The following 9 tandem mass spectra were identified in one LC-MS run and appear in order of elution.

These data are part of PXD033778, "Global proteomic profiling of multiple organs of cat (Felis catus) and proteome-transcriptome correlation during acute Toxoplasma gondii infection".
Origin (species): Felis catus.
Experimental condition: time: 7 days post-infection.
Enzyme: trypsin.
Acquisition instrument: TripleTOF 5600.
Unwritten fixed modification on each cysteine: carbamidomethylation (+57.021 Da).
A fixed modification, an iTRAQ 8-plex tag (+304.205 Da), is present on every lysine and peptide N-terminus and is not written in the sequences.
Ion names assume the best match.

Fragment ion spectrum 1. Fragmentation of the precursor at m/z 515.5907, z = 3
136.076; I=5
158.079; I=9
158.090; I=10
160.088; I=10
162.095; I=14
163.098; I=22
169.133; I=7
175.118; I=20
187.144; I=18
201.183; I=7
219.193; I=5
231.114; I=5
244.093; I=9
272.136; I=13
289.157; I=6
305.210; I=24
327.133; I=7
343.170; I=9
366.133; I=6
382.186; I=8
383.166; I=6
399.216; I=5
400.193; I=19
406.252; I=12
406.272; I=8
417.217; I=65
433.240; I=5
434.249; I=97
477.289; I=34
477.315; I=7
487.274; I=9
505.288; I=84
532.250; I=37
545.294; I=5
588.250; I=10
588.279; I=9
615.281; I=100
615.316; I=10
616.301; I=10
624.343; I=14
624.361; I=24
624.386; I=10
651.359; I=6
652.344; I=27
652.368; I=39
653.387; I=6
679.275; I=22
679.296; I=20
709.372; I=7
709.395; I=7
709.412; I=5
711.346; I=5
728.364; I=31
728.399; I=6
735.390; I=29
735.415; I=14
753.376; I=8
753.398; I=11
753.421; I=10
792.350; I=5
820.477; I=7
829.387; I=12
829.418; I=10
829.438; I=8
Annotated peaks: y1 (175.12) | y2 (289.16) | y3 (417.22) | y4 (532.25) | y5 (679.28) | y6 (792.35) | b1 (434.25) | b2 (505.29) | b3 (652.37) | b4 (753.40) | y1-17 (158.09) | y2-17 (272.14) | y3-17 (400.19) | y5-64 (615.28) | y6-64 (728.36) | b2-18 (487.27) | b4-18 (735.39) | a1 (406.25) | a2 (477.29) | a3 (624.36) | int(AFTI) (433.24) | cleaved tag (305.21)
Putative peptide: EAFTIM[Oxidation]DQNR, 0.95; else EAFTLM[Oxidation]DQNR, 0.05
Mass alone cannot separate the I and L versions.

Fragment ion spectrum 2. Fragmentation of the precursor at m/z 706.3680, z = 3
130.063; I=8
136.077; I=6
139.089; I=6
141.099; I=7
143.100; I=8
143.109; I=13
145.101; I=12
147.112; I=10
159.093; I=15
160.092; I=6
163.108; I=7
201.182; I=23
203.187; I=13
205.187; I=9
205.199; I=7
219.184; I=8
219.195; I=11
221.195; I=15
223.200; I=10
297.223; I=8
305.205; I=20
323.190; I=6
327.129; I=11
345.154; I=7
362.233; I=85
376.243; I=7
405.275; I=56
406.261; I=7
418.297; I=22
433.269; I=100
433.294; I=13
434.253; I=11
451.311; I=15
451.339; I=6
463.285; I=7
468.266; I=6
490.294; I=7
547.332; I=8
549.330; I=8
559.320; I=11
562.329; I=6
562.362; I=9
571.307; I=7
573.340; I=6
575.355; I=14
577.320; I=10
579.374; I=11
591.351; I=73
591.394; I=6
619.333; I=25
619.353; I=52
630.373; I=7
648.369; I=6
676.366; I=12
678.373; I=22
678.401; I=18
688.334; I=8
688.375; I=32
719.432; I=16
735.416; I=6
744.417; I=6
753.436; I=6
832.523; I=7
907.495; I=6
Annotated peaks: y1 (451.31) | y2 (579.37) | b1 (418.30) | b3 (630.37) | b4 (744.42) | b5 (907.50) | imm(Y) (136.08) | imm(W) (159.09)
Putative peptide: LPDNYTQDTWQK, 0.90

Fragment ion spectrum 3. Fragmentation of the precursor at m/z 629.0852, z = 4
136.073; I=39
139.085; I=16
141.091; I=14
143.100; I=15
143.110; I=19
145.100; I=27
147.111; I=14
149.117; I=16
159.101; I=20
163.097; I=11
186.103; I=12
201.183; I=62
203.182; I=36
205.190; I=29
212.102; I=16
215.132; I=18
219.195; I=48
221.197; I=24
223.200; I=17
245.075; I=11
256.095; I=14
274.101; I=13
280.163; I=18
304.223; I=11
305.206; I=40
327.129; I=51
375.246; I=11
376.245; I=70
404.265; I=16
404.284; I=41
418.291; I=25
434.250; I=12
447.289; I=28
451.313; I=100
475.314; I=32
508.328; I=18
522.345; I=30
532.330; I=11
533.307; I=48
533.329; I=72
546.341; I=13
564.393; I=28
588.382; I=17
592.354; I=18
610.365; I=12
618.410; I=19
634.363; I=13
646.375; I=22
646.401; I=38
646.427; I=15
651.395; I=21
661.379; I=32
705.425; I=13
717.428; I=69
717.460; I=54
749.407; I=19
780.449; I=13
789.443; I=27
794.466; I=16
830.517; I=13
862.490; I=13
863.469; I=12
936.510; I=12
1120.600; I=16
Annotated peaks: y1 (451.31) | y5 (794.47) | b1 (376.25) | b2 (447.29) | b4 (661.38) | b6 (789.44) | b7 (936.51) | y3-17 (592.35)
Putative peptide: AAVDAGFVPNDMQVGQTGK, 0.90

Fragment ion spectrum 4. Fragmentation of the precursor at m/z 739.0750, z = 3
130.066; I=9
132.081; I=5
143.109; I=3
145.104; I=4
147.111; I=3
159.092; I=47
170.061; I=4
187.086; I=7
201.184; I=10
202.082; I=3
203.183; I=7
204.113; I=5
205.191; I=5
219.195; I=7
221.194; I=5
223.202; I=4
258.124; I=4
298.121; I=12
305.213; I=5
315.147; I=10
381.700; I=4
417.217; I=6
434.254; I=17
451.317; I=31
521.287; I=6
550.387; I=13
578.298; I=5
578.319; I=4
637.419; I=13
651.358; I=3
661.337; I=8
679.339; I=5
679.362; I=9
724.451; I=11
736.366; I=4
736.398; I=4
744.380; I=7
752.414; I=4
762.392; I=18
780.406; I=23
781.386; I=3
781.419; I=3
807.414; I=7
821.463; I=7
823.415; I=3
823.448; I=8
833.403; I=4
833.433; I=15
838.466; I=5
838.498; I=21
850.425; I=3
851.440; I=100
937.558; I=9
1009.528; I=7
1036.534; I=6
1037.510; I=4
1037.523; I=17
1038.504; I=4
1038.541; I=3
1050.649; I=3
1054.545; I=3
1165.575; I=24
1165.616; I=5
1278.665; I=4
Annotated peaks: y1 (451.32) | y2 (550.39) | y3 (637.42) | y4 (724.45) | y5 (838.50) | y6 (937.56) | y7 (1050.65) | b1 (434.25) | b2 (521.29) | b4 (679.36) | b5 (780.41) | b6 (851.44) | b7 (1037.52) | b8 (1165.58) | b9 (1278.67) | y5-17 (821.46) | b4-18 (661.34) | b5-18 (762.39) | b6-18 (833.43) | a4 (651.36) | a5 (752.41) | a6 (823.45) | a7 (1009.53) | int(NS) (202.08) | int(AW) (258.12) | int(WQ) (315.15) | imm(W) (159.09) | cleaved tag (305.21)
Putative peptide: ESGTTAWQLVNSSVK, 0.99

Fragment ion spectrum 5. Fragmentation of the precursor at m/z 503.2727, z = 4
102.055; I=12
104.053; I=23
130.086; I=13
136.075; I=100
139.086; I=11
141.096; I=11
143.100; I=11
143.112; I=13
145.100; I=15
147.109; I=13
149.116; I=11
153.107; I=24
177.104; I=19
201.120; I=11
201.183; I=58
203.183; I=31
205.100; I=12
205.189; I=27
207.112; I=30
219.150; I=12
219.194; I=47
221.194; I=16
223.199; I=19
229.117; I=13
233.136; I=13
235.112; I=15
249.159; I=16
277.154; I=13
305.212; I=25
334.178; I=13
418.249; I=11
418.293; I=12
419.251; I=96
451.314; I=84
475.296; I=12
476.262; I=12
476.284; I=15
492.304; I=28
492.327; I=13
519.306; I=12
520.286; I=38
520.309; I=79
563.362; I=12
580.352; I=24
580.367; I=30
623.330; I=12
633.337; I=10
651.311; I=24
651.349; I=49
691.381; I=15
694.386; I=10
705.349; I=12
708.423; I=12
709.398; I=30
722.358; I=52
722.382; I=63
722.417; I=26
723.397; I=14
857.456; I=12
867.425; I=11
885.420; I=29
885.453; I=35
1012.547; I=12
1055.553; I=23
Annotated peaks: y1 (451.31) | y2 (580.37) | y3 (709.40) | y6 (1012.55) | b1 (419.25) | b2 (520.31) | b3 (651.35) | b4 (722.38) | b5 (885.45) | b7 (1055.55) | y3-18 (691.38) | b3-18 (633.34) | b4-17 (705.35) | b5-18 (867.43) | a2 (492.30) | a4 (694.39) | a5 (857.46) | int(VE) (229.12) | int(YI-28) (249.16) | int(YI) (277.15) | int(YIG) (334.18) | imm(E) (102.06) | imm(M) (104.05) | imm(Y) (136.08) | cleaved tag (305.21)
Putative peptide: NTMAYIGFVEEK, 0.99

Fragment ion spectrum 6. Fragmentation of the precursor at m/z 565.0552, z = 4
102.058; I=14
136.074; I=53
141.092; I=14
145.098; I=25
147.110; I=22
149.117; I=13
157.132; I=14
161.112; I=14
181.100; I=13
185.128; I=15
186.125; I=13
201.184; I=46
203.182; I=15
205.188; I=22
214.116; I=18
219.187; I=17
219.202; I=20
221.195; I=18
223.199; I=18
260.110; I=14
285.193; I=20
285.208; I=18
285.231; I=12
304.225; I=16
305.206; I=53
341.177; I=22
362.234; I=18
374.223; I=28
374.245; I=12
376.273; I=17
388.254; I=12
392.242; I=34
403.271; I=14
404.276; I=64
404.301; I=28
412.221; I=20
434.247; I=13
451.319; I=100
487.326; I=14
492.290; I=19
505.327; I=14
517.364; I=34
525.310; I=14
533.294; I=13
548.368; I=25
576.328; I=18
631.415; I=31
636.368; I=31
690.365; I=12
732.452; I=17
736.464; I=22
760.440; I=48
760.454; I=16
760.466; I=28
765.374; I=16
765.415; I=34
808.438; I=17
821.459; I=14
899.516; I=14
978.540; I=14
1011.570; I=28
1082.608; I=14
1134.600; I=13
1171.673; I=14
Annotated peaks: y1 (451.32) | y5 (808.44) | b1 (392.24) | b3 (636.37) | b4 (765.42) | b8 (1134.60)
Putative peptide: SPFEVNVGMALGDANK, 0.90

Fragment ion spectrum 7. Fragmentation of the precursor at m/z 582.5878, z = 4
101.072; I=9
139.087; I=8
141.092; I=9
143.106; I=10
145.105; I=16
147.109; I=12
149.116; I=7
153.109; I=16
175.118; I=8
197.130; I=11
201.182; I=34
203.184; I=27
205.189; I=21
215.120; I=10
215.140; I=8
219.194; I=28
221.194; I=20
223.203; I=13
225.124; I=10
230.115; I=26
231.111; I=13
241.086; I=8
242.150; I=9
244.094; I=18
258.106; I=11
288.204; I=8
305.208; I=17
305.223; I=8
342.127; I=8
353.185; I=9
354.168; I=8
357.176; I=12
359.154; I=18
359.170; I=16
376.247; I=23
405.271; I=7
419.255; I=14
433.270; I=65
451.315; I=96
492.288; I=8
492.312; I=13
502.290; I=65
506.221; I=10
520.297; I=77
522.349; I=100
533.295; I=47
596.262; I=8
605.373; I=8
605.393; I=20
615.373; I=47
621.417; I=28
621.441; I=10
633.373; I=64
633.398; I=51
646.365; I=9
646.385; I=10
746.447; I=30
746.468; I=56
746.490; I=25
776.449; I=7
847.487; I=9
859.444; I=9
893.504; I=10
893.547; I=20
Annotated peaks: y1 (451.32) | y2 (522.35) | y3 (621.42) | b1 (433.27) | b2 (520.30) | b3 (633.40) | b4 (746.47) | b5 (893.55) | b2-18 (502.29) | b3-18 (615.37) | a1 (405.27) | a2 (492.31) | a3 (605.39) | p^3+ (776.45) | int(LQ) (242.15) | int(QD) (244.09) | int(QE) (258.11) | int(LQD) (357.18) | int(TQE) (359.15) | int(FTQE) (506.22) | imm(Q) (101.07)
Putative peptide: QSIIFTQELQDVVAK, 0.99

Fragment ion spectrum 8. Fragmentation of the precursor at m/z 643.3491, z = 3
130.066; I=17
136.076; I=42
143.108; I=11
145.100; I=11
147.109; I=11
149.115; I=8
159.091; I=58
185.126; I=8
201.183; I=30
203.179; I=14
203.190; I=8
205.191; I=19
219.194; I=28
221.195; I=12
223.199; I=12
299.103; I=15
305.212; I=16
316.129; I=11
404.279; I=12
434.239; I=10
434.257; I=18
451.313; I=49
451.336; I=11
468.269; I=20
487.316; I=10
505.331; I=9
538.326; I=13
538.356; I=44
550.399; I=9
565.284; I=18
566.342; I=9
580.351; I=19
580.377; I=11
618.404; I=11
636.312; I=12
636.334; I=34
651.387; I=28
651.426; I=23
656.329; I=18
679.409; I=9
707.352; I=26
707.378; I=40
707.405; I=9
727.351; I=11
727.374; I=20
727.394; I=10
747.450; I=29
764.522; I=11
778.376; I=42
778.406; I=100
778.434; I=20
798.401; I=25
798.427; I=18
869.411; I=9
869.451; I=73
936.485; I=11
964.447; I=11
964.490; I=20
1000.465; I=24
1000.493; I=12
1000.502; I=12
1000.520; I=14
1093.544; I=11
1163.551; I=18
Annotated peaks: y1 (451.31) | y2 (580.35) | y3 (651.39) | b1 (434.26) | b3 (636.33) | b4 (707.38) | b5 (778.41) | b6 (964.49) | b7 (1093.54) | y4-17 (747.45) | imm(W) (159.09) | cleaved tag (305.21)
Putative peptide: EMAAAWEALAEK, 0.99
Probably co-isolated: YMGAAAMYLISK, charge 3, m/z 643.02; its peaks: y2 (538.36) | b4 (727.37) | y4 (764.52) | b6 (869.45) | b7 (1000.49) | b8 (1163.55)

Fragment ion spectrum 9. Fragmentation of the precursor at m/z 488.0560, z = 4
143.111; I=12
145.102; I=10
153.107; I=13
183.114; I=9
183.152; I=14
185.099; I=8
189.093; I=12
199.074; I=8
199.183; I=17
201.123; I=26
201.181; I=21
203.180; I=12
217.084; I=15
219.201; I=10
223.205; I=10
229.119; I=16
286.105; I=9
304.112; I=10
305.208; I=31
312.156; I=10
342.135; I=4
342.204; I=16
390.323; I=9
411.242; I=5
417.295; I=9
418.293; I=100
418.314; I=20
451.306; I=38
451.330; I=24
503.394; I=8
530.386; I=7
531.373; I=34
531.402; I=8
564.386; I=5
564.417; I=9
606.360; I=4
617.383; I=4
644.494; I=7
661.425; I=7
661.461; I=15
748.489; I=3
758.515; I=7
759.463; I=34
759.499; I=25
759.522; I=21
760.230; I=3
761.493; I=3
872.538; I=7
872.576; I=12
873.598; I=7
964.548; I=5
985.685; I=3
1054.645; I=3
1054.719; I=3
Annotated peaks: y3 (661.46) | y4 (748.49) | y6 (964.55) | b1 (418.29) | b2 (531.37) | b4 (759.50) | b5 (872.58) | a2 (503.39) | int(SES-18) (286.11) | int(SES) (304.11) | int(ILD) (342.20)
Putative peptide: IILDLISESPIK, 0.99